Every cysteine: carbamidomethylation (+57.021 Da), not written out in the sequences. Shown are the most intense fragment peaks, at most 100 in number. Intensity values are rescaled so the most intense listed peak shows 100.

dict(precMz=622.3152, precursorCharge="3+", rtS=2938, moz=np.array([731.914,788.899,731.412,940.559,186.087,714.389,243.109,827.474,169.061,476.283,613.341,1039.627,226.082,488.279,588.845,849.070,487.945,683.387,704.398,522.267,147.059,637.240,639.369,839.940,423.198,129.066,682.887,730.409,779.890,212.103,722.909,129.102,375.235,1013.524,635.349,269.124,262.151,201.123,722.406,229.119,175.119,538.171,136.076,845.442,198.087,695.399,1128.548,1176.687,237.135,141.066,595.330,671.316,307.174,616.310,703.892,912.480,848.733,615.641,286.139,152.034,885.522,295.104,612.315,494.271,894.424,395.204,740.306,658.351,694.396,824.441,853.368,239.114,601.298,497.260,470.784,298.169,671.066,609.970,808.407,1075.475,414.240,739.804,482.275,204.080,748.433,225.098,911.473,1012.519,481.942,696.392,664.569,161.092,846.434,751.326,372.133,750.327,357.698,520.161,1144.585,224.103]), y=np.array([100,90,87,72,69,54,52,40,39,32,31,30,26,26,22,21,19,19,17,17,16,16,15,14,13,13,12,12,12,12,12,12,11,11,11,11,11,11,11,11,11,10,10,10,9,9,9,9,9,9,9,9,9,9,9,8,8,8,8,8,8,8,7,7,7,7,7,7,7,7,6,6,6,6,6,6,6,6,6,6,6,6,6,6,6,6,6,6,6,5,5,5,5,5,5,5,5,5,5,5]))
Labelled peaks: 175.119 y1 +R, 262.151 y2 +S, 375.235 y3 +I, 476.283 y4 +T, 613.341 y5 +H, 307.174 y5 2+, 714.389 y6 +T, 357.698 y6 2+, 827.474 y7 +L, 414.240 y7 2+, 940.559 y8 +L, 470.784 y8 2+, 1039.627 y9 +V, 1176.687 y10 +H, 588.845 y10 2+, 639.369 y11 2+ +T, 682.887 y12 2+ +S, 731.412 y13 2+ +P, 839.940 y15 2+ +GC, 186.087 b2 +GQ, 243.109 b3 +G, 595.330 y5-H2O, 298.169 y5-H2O 2+, 722.406 y13-H2O 2+, 169.061 b2-NH3, 225.098 b3-H2O, 226.082 b3-NH3, 616.310 p-NH3 3+, 201.123 int IS, 237.135 int HV, 239.114 int TH, 286.139 int PST, 423.198 int PSTH, 522.267 int PSTHV, 635.349 int PSTHVL, 683.387 y12 2+ 13C, 722.909 y13-H2O 2+ 13C, 731.914 y13 2+ 13C
Call: GQGCPSTHVLLTHTISR selected as M+1, probable, 90%
PTMs: only the fixed ones
Formula: C78H130N26O25S
Calculated mass: 1862.9421 Da
Matched intensity: 59%
Backbone bonds with an ion: 15 of 16
Taxon: Homo sapiens
Measured neutral mass: 1863.924 Da (M+1 peak)
Order taken from the database: G1-Q2

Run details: The analysed material came from Homo sapiens. Recorded for this sample: strain: A549; material: cells; treatment: TNF-alpha; extract: FLAG-TNF receptor complex pull-down, in-gel digestion; method: SILAC labelling; fraction: 8. Digestion of the proteins employed trypsin. Fragmentation: HCD.